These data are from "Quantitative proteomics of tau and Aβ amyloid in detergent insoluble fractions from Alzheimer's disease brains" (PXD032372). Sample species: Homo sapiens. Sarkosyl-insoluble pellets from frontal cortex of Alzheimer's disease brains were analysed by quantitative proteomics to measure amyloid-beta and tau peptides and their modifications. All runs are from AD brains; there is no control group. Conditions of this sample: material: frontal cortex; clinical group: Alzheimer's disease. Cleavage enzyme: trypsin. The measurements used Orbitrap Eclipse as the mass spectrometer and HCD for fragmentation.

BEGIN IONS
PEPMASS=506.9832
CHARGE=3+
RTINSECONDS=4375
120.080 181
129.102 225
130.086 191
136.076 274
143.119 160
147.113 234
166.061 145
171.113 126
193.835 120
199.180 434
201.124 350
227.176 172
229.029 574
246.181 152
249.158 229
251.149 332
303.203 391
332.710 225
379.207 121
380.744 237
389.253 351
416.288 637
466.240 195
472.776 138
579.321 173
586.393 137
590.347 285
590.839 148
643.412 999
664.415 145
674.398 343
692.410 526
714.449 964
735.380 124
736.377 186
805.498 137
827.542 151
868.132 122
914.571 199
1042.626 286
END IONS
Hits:
  LLIHQSLAGGIIGVK, 99%
Matched intensity: 71%
Protein's organism: Homo sapiens
Neutral mass: 1517.928 Da
Order not shown by the fragments: G10-I11
Peaks accounted for: 643.41 y7, 714.45 y8, 416.29 y4, 692.41 b6, 199.18 a2, 303.20 y3, 201.12 int(SL), 674.40 b6-H2O, 251.15 int(IH), 1042.63 y11, 590.35 y12++, 147.11 y1, 129.10 y1-H2O, 914.57 y10, 466.24 int(IHQS), 130.09 y1-NH3, 227.18 b2, 143.12 int(GI-CO), 246.18 y2, 827.54 y9, 664.42 a6, 805.50 b7, 586.39 y6, 171.11 int(GI), 379.21 int(IHQ)